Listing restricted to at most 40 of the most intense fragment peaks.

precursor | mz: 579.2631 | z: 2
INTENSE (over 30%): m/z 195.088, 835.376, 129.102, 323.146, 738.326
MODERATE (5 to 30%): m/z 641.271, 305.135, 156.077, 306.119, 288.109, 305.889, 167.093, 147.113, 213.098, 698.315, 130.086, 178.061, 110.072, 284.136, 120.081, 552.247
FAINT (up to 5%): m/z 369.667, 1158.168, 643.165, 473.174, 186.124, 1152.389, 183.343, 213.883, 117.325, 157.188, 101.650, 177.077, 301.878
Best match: GHQPPPEMAGH, 0.99
Molecular formula: C49H72N16O15S
Calculated mass: 1156.5084 Da
Precursor mass error: +2.8 ppm
Bond coverage: 7 of 10
Protein: Calsyntenin-3 (CLSTN3, Q9BQT9)
Protein positions: 823-833
Taxon: Homo sapiens
Cleavage: one end was not made by the enzyme
Order not shown by the fragments: G1-H2, P6-M8
Peak assignments: H immonium 110.072 | y1 156.077 | a2 167.093 | b2-18 177.077 | b2 195.088 | y2 213.098 | y3 284.136 | b3-18 305.135 | b3-17 306.119 | b3 323.146 | y7(2+) 369.667 | internal PPPEM 552.247 | y6 641.271 | y7 738.326 | y8 835.376

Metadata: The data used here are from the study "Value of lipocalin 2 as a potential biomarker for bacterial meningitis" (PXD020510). The sample was taken from Homo sapiens. Experimental condition: material: cerebrospinal fluid. The protease here was trypsin. Acquired on Q Exactive HF.